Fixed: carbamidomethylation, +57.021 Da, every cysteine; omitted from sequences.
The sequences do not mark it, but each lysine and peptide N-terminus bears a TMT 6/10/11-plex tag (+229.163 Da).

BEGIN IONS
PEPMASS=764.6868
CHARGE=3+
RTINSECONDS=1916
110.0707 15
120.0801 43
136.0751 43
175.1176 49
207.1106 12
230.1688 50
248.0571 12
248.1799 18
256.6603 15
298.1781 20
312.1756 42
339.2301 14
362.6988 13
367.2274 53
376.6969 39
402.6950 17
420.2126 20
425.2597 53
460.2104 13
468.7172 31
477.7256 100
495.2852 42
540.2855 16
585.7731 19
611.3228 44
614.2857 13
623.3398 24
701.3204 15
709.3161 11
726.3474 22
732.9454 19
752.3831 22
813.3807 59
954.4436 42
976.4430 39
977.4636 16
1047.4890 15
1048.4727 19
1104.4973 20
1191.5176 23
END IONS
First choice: HQQESDFSGAYSDADLHR
Confidence in the match: near certain
Not ruled out: none
Modifications: only the fixed ones
Elemental formula: C94[13C]4H143N28[15N]O35
Mass error: -0.9 ppm
Explained intensity: 82%
Bonds covered: 16 of 17
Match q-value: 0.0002
Protein: Ubiquitin carboxyl-terminal hydrolase 42 (Usp42, B2RQC2)
Position in protein: 1223-1240
Protein's organism: Mus musculus
Measured neutral mass: 2291.039 Da
Peak identities:
H immonium: 110.0707
F immonium: 120.0801
Y immonium: 136.0751
y1: 175.1176
whole tag: 230.1688
y2: 312.1756
a1: 339.2301
b1: 367.2274
b4^2+: 376.6969
b5^2+: 420.2126
y3: 425.2597
b6-18^2+: 468.7172
b6^2+: 477.7256
b2: 495.2852
y4: 540.2855
b8-18^2+: 585.7731
y5: 611.3228
b9-18^2+: 614.2857
b3: 623.3398
y6-17: 709.3161
y6: 726.3474
b4: 752.3831
y7: 813.3807
b6: 954.4436
y8: 976.4430
y9: 1047.4890
y10: 1104.4973

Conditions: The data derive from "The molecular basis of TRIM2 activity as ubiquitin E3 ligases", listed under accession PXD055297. The study's record names Homo sapiens and Mus musculus. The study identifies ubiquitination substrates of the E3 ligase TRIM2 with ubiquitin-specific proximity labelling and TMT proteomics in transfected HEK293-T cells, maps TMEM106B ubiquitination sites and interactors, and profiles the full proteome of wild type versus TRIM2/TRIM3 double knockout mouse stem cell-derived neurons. The sample: method: TMT isobaric labelling, high pH reversed-phase fractionation, nanoLC-MS/MS DDA; fraction: fraction 3. The proteins had been digested by trypsin. MS2 fragmentation method: HCD.